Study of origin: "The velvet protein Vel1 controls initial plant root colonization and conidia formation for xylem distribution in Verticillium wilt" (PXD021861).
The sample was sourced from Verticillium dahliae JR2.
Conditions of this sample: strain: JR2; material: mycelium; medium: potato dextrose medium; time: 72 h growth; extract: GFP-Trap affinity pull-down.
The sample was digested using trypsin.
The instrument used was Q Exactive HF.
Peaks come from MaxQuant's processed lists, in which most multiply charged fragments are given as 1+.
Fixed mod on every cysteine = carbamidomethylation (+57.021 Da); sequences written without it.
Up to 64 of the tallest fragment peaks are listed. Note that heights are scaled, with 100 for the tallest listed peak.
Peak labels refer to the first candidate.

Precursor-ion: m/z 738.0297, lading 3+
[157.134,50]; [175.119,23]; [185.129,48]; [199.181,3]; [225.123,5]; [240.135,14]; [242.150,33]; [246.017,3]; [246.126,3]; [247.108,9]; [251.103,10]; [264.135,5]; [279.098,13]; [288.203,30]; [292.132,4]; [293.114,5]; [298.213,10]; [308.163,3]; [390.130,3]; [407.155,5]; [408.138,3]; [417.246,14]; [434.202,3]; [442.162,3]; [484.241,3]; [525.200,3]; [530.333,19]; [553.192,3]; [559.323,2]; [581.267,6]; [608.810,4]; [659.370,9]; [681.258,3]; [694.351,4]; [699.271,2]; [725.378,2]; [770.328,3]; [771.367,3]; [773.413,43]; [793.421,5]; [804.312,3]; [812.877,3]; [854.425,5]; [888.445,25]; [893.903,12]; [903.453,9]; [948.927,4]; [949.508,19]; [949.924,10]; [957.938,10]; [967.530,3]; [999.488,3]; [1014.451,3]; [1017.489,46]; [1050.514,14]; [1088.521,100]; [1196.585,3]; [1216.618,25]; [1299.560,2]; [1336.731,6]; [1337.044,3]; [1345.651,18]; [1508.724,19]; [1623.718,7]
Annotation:
175.119,y1
288.203,y2
417.246,y3
530.333,y4
659.370,y5
773.413,y6
888.445,y7
1017.489,y8
1088.521,y9
1216.618,y10
608.810,y10(2+)
1345.651,y11
1508.724,y12
893.903,y14(2+)
957.938,y15(2+)
185.129,b2
298.213,b3
999.488,y8-18
948.927,y15-18(2+)
157.134,a2
242.150,int IQ
251.103,int YD-28
264.135,int QY-28
279.098,int YD
292.132,int QY
293.114,int YE
390.130,int DYE-18
407.155,int QYD
408.138,int DYE
442.162,int YDY
Top candidate: ALIQYDYEKAEDNEIELR (0.99)
Modified residues: none
Theoretical neutral mass: 2211.0695 Da
Precursor mass error: -1.0 ppm
Matched intensity: 78%
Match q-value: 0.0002